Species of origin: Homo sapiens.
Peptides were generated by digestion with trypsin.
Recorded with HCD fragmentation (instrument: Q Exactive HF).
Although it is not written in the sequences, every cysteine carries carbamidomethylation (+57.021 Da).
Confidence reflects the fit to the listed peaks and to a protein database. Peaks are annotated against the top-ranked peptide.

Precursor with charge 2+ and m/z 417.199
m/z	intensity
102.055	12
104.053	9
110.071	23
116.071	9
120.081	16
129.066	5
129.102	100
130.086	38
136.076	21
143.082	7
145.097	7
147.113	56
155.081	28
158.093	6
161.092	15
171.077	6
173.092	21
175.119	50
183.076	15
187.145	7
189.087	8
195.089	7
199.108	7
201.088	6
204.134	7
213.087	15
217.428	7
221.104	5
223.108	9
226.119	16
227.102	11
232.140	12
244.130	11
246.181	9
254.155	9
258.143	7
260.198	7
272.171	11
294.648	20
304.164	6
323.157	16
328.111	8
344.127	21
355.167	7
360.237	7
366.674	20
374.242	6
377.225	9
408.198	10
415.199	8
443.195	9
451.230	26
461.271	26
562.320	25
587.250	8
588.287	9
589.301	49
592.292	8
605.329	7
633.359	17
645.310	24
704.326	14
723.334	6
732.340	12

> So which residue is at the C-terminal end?
Arginine (R).

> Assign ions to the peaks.
y1 (175.119), y3 (451.230), y5 (645.310), immonium H (110.071), y4++ (294.648), y6++ (366.674), immonium F (120.081), y5++ (323.157), a2 (161.092), immonium E (102.055), y6 (732.340), y4 (588.287), b2 (189.087), y1-NH3 (158.093), y2 (304.164), b2-H2O (171.077)

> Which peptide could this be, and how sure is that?
TSGHFER (confident)

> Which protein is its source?
Annexin A7 (ANXA7, P20073), residues 315 to 321.